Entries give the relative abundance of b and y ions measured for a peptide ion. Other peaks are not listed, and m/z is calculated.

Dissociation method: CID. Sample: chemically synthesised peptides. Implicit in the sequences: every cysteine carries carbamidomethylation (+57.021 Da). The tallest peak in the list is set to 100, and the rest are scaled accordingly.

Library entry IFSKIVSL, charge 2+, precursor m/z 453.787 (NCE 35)
132.102=1 (y1)
219.134=11 (y2)
261.160=36 (b2)
318.202=1 (y3)
348.192=2 (b3)
388.239=2 (b7(2+))
397.245=2 (y7(2+))
431.286=4 (y4)
559.381=2 (y5)
589.371=2 (b5)
646.413=100 (y6)
688.439=15 (b6)
775.471=7 (b7)
793.482=10 (y7)

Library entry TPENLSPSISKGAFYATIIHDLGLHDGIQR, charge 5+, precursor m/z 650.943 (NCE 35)
199.108=4 (b2)
303.178=3 (y2)
328.150=4 (b3)
363.188=13 (y6(2+))
416.262=3 (y3)
419.730=3 (y7(2+))
420.886=19 (y11(3+))
442.193=5 (b4)
448.241=5 (y8(2+))
458.581=19 (y12(3+))
473.283=22 (y4)
496.276=12 (y13(3+))
504.783=24 (y9(2+))
529.958=13 (y14(3+))
553.637=18 (y15(3+))
555.277=17 (b5)
562.296=29 (y10(2+))
577.806=9 (b11(2+))
588.310=29 (y5)
606.317=8 (b12(2+))
607.992=22 (y16(3+))
630.826=100 (y11(2+))
642.309=37 (b6)
657.015=4 (y17(3+))
680.694=8 (y18(3+))
687.368=74 (y12(2+))
699.701=41 (y19(3+))
710.041=18 (b20(3+))
715.370=9 (b14(2+))
725.369=19 (y6)
739.362=17 (b7)
742.399=22 (y20(3+))
743.910=35 (y13(2+))
748.383=38 (b21(3+))
771.410=26 (y21(3+))
786.078=23 (b22(3+))
794.434=38 (y14(2+))
796.901=13 (b15(2+))
805.085=17 (b23(3+))
809.104=13 (y22(3+))
826.394=14 (b8)
829.952=28 (y15(2+))
832.420=12 (b16(2+))
838.453=12 (y7)
842.779=6 (b24(3+))
870.466=54 (y24(3+))
882.944=10 (b17(2+))
888.466=5 (b25(3+))
895.474=8 (y8)
899.477=22 (y25(3+))
911.484=17 (y16(2+))
926.808=5 (b26(3+))
937.171=3 (y26(3+))
939.478=10 (b9)
945.815=1 (b27(3+))
975.186=1 (y27(3+))
985.018=4 (y17(2+))
996.028=3 (b19(2+))
1008.559=8 (y9)
1018.200=1 (y28(3+))
1020.537=4 (y18(2+))
1026.510=5 (b10)
1049.047=6 (y19(2+))
1050.551=5 (y29(3+))
1123.585=6 (y10)
1154.605=1 (b11)
1156.611=3 (y21(2+))
1207.124=4 (b23(2+))
1213.153=1 (y22(2+))
1260.644=1 (y11)

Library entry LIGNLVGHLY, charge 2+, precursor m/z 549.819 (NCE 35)
182.081=11 (y1)
227.175=20 (b2)
284.197=4 (b3)
294.661=2 (y5(2+))
295.165=8 (y2)
351.203=2 (y6(2+))
398.240=8 (b4)
402.740=7 (b8(2+))
408.224=1 (y7(2+))
432.224=6 (y3)
436.735=6 (y8(2+))
459.282=18 (b9(2+))
489.246=50 (y4)
493.277=21 (y9(2+))
511.324=18 (b5)
588.314=42 (y5)
610.392=15 (b6)
667.414=2 (b7)
701.398=9 (y6)
804.473=11 (b8)
815.441=6 (y7)
872.462=100 (y8)
917.557=16 (b9)
985.547=7 (y9)

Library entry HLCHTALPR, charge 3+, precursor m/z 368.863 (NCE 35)
251.150=50 (b2)
272.172=33 (y2)
274.624=50 (b4(2+))
279.174=33 (y5(2+))
325.147=100 (b5(2+))
385.256=67 (y3)
427.719=17 (y7(2+))
456.293=83 (y4)
484.261=17 (y8(2+))
548.240=33 (b4)
557.341=33 (y5)

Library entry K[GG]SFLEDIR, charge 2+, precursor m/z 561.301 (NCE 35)
175.119=5 (y1)
288.203=100 (y2)
330.177=9 (b2)
403.230=10 (y3)
474.245=28 (b7(2+))
477.246=11 (b3)
532.273=15 (y4)
590.330=9 (b4)
645.357=18 (y5)
719.372=8 (b5)
792.425=42 (y6)
834.399=70 (b6)
879.457=10 (y7)
947.483=5 (b7)

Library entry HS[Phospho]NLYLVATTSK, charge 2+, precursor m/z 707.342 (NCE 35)
234.145=10 (y2)
303.676=13 (y6(2+))
305.065=13 (b2)
335.193=16 (y3)
404.673=2 (b6(2+))
419.107=7 (b3)
436.240=37 (y4)
441.750=1 (y8(2+))
454.207=6 (b7(2+))
489.726=20 (b8(2+))
507.277=100 (y5)
532.192=29 (b4)
540.250=4 (b9(2+))
555.314=2 (y10(2+))
590.774=3 (b10(2+))
606.346=47 (y6)
634.290=1 (b11(2+))
638.813=3 (y11(2+))
695.255=24 (b5)
719.430=47 (y7)
808.339=27 (b6)
882.493=57 (y8)
907.407=55 (b7)
978.444=24 (b8)
995.577=23 (y9)
1079.492=6 (b9)
1109.620=36 (y10)
1180.540=6 (b10)
1267.572=1 (b11)
1276.618=19 (y11)

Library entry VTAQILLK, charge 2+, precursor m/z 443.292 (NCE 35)
147.113=2 (y1)
201.123=28 (b2)
260.197=5 (y2)
272.160=2 (b3)
343.234=1 (y6(2+))
373.281=2 (y3)
400.219=1 (b4)
486.365=2 (y4)
614.424=4 (y5)
626.387=3 (b6)
685.461=100 (y6)
739.471=3 (b7)

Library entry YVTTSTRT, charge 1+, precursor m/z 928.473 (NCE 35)
263.139=1 (b2)
276.167=4 (y2)
364.187=4 (b3)
377.214=5 (y3)
464.246=8 (y4)
465.234=7 (b4)
552.266=8 (b5)
565.294=11 (y5)
653.314=2 (b6)
666.342=7 (y6)
765.410=12 (y7)
809.415=100 (b7)

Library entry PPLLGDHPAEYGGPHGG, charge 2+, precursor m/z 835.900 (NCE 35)
270.120=3 (y3)
308.197=6 (b3)
367.172=6 (y4)
421.281=12 (b4)
422.683=2 (y9(2+))
424.194=7 (y5)
471.209=1 (y10(2+))
478.302=6 (b5)
481.215=17 (y6)
514.264=3 (b10(2+))
539.739=2 (y11(2+))
593.329=100 (b6)
595.796=3 (b11(2+))
597.252=2 (y12(2+))
624.306=7 (b12(2+))
625.763=4 (y13(2+))
644.279=44 (y7)
652.817=8 (b13(2+))
682.305=13 (y14(2+))
701.344=12 (b14(2+))
730.388=54 (b7)
738.847=28 (y15(2+))
769.873=78 (b15(2+))
773.321=16 (y8)
787.373=71 (y16(2+))
798.384=30 (b16(2+))
827.441=38 (b8)
844.358=14 (y9)
898.478=10 (b9)
941.411=100 (y10)
1027.521=37 (b10)
1078.470=86 (y11)
1190.584=26 (b11)
1193.497=8 (y12)
1247.605=15 (b12)
1250.518=25 (y13)
1304.627=29 (b13)
1363.603=11 (y14)
1401.680=4 (b14)
1476.687=5 (y15)
1573.739=2 (y16)

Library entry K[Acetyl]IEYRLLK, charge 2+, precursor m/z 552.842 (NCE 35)
260.197=7 (y2)
284.197=19 (b2)
366.706=11 (b5(2+))
373.281=4 (y3)
413.239=14 (b3)
423.248=30 (b6(2+))
479.790=7 (b7(2+))
529.382=10 (y4)
576.303=1 (b4)
692.445=42 (y5)
732.404=14 (b5)
821.488=94 (y6)
845.488=44 (b6)
934.572=8 (y7)
958.572=100 (b7)

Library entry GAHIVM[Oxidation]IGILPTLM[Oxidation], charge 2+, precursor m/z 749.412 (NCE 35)
279.137=5 (y2)
477.238=77 (y4)
478.277=13 (b5)
590.322=25 (y5)
610.347=7 (b12(2+))
625.313=2 (b6)
666.889=7 (b13(2+))
738.397=7 (b7)
760.427=2 (y7)
795.418=2 (b8)
873.511=2 (y8)
908.502=29 (b9)
1020.547=3 (y9)
1021.586=100 (b10)
1119.615=1 (y10)
1219.687=3 (b12)
1332.771=5 (b13)

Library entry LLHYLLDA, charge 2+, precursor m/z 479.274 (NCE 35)
205.082=21 (y2)
318.166=4 (y3)
364.234=3 (b3)
377.237=3 (b6(2+))
422.732=1 (y7(2+))
431.250=1 (y4)
434.750=100 (b7(2+))
527.298=2 (b4)
594.313=1 (y5)
640.382=12 (b5)
731.372=2 (y6)
753.466=46 (b6)
868.493=13 (b7)